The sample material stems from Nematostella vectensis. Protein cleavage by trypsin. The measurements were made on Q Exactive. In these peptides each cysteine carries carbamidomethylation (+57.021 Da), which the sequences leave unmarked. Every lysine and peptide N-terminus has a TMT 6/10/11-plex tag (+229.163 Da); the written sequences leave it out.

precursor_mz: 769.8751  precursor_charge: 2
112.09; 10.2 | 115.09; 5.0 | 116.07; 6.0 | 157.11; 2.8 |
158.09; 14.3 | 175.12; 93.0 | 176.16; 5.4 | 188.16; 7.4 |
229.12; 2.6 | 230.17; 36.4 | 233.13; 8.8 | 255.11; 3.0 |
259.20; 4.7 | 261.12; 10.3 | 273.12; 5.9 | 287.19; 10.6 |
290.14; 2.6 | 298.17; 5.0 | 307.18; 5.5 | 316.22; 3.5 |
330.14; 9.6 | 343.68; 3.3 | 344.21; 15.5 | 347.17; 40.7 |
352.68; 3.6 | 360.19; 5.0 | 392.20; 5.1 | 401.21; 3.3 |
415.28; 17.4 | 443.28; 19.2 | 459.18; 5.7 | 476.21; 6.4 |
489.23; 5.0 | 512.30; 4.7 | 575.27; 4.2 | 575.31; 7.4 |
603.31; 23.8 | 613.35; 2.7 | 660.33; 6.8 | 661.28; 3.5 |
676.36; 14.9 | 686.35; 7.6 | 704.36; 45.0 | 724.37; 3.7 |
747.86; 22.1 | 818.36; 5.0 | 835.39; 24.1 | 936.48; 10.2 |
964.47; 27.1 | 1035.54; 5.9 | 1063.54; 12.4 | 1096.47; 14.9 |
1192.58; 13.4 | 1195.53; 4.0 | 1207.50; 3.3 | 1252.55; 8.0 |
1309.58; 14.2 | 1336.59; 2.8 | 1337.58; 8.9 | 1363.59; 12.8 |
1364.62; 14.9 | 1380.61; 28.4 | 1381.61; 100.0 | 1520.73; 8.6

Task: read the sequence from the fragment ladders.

From precursor m/z 769.8751 and charge 2+, the neutral mass comes to 1537.736 Da.

y series from the C-terminal end, starting value H2O + H+ (19.018):
y1 175.12: +156.10 = R
y2 290.14: +115.02 = D
y3 347.17: +57.03 = G
y4 476.21: +129.04 = E
y5 575.27: +99.06 = V
y7 835.39: +260.12 = a gap that fits L/I + M(+15.99), or P + Y (order open)
y9 1096.47: +261.08 = a gap that fits C(+57.02) + T, or M(+15.99) + N (order open)
y10 1195.53: +99.06 = V
y11 1252.55: +57.02 = G
Last y ion to MH+: 286.19 = G with the terminal +229.16

For the b series, read from the N-terminus and start from a proton (1.007):
b1 287.19: +286.18 = G with the terminal +229.16
b2 344.21: +57.02 = G
b3 443.28: +99.07 = V
b4 603.31: +160.03 = C(+57.02)
b5 704.36: +101.05 = T
b7 964.47: +260.11 = a gap that fits L/I + M(+15.99), or P + Y (order open)
b8 1063.54: +99.07 = V
b9 1192.58: +129.04 = E
b11 1364.62: +172.04 = a gap that fits D + G (order open)
Taking water and the last b ion from MH+ leaves 156.11 = R

Together the steps give GGVCT[260.11 Da]VEGDR, with each open stretch written as its mass.

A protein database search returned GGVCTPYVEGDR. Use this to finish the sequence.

- PY: calculated 260.116, observed 260.11
The peptide's calculated mass is 1537.740 Da.

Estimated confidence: 0.99
Interpreted peaks: 112.09: immonium R-NH3, 157.11: y1-H2O, 158.09: y1-NH3, 175.12: y1, 229.12: internal-VE, 230.17: whole tag, 233.13: internal-PY-CO, 259.20: a1, 261.12: internal-PY, 273.12: y2-NH3, 287.19: b1, 290.14: y2, 316.22: a2, 330.14: y3-NH3, 344.21: b2, 347.17: y3, 360.19: internal-PYV, 415.28: a3, 443.28: b3, 459.18: y4-NH3, 476.21: y4, 489.23: internal-PYVE, 575.27: y5, 575.31: a4, 603.31: b4, 661.28: internal-PYVEGD, 676.36: a5, 686.35: b5-H2O, 704.36: b5, 818.36: y7-NH3, 835.39: y7, 936.48: a7, 964.47: b7, 1035.54: a8, 1063.54: b8, 1096.47: y9, 1192.58: b9, 1195.53: y10, 1252.55: y11, 1364.62: b11